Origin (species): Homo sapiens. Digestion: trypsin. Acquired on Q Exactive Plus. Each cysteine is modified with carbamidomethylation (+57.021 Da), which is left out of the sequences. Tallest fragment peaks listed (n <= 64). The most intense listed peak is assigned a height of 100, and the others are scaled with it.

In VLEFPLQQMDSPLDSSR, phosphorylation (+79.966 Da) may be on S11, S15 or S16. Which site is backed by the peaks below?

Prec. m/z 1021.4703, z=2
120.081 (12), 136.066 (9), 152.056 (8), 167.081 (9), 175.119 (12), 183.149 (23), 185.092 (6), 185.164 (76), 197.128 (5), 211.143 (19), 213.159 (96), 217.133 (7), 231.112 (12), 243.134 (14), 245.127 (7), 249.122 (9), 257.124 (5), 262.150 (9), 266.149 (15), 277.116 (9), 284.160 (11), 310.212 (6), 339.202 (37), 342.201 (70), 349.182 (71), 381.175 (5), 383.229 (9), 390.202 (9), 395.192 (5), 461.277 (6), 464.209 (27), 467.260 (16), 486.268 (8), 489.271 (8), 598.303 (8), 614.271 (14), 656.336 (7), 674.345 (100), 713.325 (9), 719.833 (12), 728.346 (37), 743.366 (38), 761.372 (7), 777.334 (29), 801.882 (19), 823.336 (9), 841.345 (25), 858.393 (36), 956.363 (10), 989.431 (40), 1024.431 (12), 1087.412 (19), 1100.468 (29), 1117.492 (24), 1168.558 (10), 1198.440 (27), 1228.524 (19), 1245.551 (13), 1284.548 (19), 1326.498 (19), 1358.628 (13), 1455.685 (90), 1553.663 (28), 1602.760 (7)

Checked against y3 at 349.182, y4 at 464.209 and y6 at 674.345: S11 fits, no fit for S15. Ion evidence (y3 at 349.182, y4 at 464.209 and y6 at 674.345) fits S11, not S16. S11 carries the modification: VLEFPLQQMDS(ph)PLDSSR.

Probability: 0.99
Marked peaks: {"175.12": "y1", "262.15": "y2", "349.18": "y3", "464.21": "y4", "674.35": "y6", "841.35": "y7", "956.36": "y8", "1087.41": "y9", "1553.66": "y13", "777.33": "y13++", "213.16": "b2", "342.20": "b3", "489.27": "b4", "245.13": "y2-NH3", "656.34": "y6-H2O", "743.37": "y7-H3PO4", "823.34": "y7-H2O", "858.39": "y8-H3PO4", "989.43": "y9-H3PO4", "1117.49": "y10-H3PO4", "1198.44": "y10-NH3", "1245.55": "y11-H3PO4", "1326.50": "y11-NH3", "1358.63": "y12-H3PO4", "1455.69": "y13-H3PO4", "728.35": "y13-H3PO4++", "1602.76": "y14-H3PO4", "801.88": "y14-H3PO4++", "185.16": "a2", "461.28": "a4", "183.15": "int. PL-CO", "211.14": "int. PL", "243.13": "int. LE", "249.12": "int. EF-CO", "257.12": "int. QQ", "277.12": "int. EF", "339.20": "int. PLQ", "390.20": "int. LEF", "467.26": "int. PLQQ", "486.27": "int. FPLQ", "598.30": "int. PLQQM", "713.33": "int. PLQQMD", "120.08": "imm F"}